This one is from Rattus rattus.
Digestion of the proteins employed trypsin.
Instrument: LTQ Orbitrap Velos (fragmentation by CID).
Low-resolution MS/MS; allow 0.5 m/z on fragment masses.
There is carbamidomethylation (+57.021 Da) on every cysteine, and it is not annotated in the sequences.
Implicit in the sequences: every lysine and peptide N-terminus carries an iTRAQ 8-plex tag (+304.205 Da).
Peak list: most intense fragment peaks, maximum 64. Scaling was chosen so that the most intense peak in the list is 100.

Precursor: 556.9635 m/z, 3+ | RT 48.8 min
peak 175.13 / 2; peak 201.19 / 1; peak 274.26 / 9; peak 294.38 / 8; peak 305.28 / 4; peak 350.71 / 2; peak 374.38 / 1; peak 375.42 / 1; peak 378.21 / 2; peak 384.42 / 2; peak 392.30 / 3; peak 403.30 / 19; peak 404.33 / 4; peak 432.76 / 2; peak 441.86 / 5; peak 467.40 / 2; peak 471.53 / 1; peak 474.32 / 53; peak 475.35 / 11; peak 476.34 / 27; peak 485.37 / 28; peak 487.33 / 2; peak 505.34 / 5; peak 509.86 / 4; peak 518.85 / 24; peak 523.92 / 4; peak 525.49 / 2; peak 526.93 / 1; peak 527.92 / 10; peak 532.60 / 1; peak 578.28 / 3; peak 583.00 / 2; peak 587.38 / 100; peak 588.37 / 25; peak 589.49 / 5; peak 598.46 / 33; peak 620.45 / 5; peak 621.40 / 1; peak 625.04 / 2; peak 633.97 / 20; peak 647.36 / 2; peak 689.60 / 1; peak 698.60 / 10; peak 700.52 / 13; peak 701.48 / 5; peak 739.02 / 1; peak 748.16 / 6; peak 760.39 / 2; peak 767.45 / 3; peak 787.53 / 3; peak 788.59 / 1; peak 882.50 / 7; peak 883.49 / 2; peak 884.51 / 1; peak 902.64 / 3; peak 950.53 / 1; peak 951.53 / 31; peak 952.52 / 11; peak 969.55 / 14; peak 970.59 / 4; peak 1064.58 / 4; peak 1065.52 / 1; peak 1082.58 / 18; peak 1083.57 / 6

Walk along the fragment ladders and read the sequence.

The precursor ion (m/z 556.9635, charge 3+) has a neutral mass of 1667.869 Da.

The y series goes from the C-terminus, and its starting value is water plus a proton (19.018):
y2 274.26: +255.24 = possibly R + V (order not shown)
y3 403.30: +129.04 = E
y4 474.32: +71.02 = A
y5 587.38: +113.06 = L/I
y6 700.52: +113.14 = L/I
y7 787.53: +87.01 = S
y8 902.64: +115.11 = D
Whole peptide (MH+) minus the last y ion: 766.24 = an unassigned stretch

b ions in order from the N-terminus, measured from a proton (1.007):
b1 392.30: +391.29 = S with the terminal +304.21
b2 505.34: +113.04 = L/I
b3 620.45: +115.11 = D
b4 767.45: +147.00 = a gap consistent with F, or M(+15.99)
b5 882.50: +115.05 = D
b6 969.55: +87.05 = S
b7 1082.58: +113.03 = L/I

What the steps support is SLD{147.00}DSLLAE{255.24}; they leave the rest open. L = Leu or Ile.

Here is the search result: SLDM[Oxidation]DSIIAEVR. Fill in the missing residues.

147.00 Da is M[Oxidation], whose residues add up to 147.035.
255.24 Da is VR, whose residues add up to 255.170.
The peptide's calculated mass is 1667.871 Da.

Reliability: 0.99
Assignments:
mz,ion
587.38,y5
474.32,y4
598.46,b8^2
951.53,b6-18
485.37,b6^2
476.34,b6-18^2
588.37,y5 iso1
633.97,b9^2
403.30,y3
1082.58,b7
969.55,b6
700.52,y6
475.35,y4 iso1
952.52,b6-18 iso1
698.60,b10^2
274.26,y2
294.38,y5^2
882.50,b5
1083.57,b7 iso1
748.16,b11^2
505.34,b2
620.45,b3
701.48,y6 iso1
1064.58,b7-18
970.59,b6 iso1
404.33,y3 iso1
767.45,b4
787.53,y7
392.30,b1
902.64,y8
883.49,b5 iso1
788.59,y7 iso1
1065.52,b7-18 iso1
621.40,b3 iso1